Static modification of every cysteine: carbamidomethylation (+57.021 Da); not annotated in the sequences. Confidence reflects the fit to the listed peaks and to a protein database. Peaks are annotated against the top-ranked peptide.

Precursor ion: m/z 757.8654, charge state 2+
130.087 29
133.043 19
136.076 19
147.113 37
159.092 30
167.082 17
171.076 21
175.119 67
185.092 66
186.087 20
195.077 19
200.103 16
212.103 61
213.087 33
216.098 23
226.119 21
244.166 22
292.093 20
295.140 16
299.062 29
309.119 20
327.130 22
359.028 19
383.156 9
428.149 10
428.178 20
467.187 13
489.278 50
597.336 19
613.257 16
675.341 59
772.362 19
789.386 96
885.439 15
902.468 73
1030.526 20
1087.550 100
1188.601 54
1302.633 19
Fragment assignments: y1 = 175.119, a2 = 185.092, internal-GQ = 186.087, b2-H2O = 195.077, internal-PN = 212.103, b2 = 213.087, internal-NT = 216.098, b3-H2O = 309.119, b3 = 327.130, b4 = 428.178, b5-H2O = 467.187, y4 = 489.278, b6 = 613.257, y6 = 675.341, y7-NH3 = 772.362, y7 = 789.386, y8-NH3 = 885.439, y8 = 902.468, y9 = 1030.526, y10 = 1087.550, y11 = 1188.601, y12 = 1302.633
Best hit: DPNTGQLNGESNLR 99%
PTMs: none | Bonds covered: 9 of 13 | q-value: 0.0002 | Measured neutral mass: 1513.716 Da | Order taken from the database: D1-P2, G9-E10, S11-L13

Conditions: Taxonomy: Equus caballus. Synovial fluid treated with hyaluronidase, low-abundance proteins enriched with ProteoMiner beads, on-bead trypsin digestion with RapiGest; nano-LC C18 2 h gradient, Q Exactive HF positive DDA top12 HCD; Progenesis QI label-free quantification. Experimental condition: material: synovial fluid; health: osteoarthritis; extract: ProteoMiner low-abundance protein enrichment, on-bead tryptic digest. The peptides come from proteins digested with trypsin.